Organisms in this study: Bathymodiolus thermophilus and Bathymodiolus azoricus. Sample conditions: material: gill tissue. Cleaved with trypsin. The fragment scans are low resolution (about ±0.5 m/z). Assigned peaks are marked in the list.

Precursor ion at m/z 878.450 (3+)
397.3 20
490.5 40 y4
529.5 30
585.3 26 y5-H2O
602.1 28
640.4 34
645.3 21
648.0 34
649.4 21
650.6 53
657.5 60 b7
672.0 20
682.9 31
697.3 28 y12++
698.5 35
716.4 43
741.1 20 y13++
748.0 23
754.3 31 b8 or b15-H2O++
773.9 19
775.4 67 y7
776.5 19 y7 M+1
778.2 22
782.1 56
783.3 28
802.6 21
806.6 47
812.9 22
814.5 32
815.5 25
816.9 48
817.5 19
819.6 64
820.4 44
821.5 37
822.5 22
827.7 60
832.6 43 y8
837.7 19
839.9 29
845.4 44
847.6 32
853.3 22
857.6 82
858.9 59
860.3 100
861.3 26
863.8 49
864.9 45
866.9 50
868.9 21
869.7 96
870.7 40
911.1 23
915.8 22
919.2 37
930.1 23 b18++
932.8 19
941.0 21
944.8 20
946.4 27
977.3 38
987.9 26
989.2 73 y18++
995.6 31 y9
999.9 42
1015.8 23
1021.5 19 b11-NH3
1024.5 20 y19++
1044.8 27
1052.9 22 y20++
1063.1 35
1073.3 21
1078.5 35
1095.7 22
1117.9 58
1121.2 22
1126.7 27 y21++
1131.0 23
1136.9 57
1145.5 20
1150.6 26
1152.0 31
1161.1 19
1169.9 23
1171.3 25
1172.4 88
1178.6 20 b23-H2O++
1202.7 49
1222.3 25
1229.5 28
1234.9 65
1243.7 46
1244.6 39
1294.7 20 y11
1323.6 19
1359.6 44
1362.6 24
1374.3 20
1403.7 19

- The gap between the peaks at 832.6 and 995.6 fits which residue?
  The two peaks differ by 163.0; this matches tyrosine (Y), residue mass 163.1.

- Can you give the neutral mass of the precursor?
  2632.328 Da = 3 × (m/z − 1.00728).

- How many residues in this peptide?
  Length: 25 residues.

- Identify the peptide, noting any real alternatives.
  {"GNPIFGAPNLGDSVWIYGGDLETIK": "99%"}

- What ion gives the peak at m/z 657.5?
  Assignment for m/z 657.5: b7, i.e. the first 7 residues (GNPIFGA), charge 1+.